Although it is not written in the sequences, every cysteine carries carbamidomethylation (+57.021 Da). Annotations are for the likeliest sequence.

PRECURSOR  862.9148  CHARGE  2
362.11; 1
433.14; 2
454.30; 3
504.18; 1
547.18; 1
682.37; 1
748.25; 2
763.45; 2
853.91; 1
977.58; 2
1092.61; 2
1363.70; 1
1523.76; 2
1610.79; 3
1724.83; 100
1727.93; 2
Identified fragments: 454.30 [y(4)] | 763.45 [y(7) +ATH] | 977.58 [y(8) +K(+86.04)] | 1092.61 [y(9) +D] | 1363.70 [y(12) +AAE] | 682.37 [y(12)^2+] | 1523.76 [y(13) +C] | 1610.79 [y(14) +S] | 362.11 [b(3) +NSC] | 433.14 [b(4) +A] | 504.18 [b(5) +A] | 748.25 [b(7) +ED] | 853.91 [parent-18^2+] | 1724.83 [parent]
Call: NSCAAEDK(+86.04)ATHPLPK (probable)
Mods: hydroxyisobutyrylation on K8
Bond coverage: 9 of 14
Species: Mus musculus
Measured neutral mass: 1723.815 Da
Residues the ladder does not order: A9-H11, P12-K15

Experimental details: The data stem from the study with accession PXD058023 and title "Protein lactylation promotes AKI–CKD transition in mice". Sample source (organism): Mus musculus. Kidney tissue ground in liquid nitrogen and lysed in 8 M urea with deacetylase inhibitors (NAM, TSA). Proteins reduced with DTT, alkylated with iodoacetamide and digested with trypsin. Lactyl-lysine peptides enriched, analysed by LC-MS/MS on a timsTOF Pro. Experimental condition: material: kidney. Proteolysis: trypsin. Run on timsTOF Pro. The peak lists were processed by MaxQuant, which moves fragments of known charge to their 1+ m/z.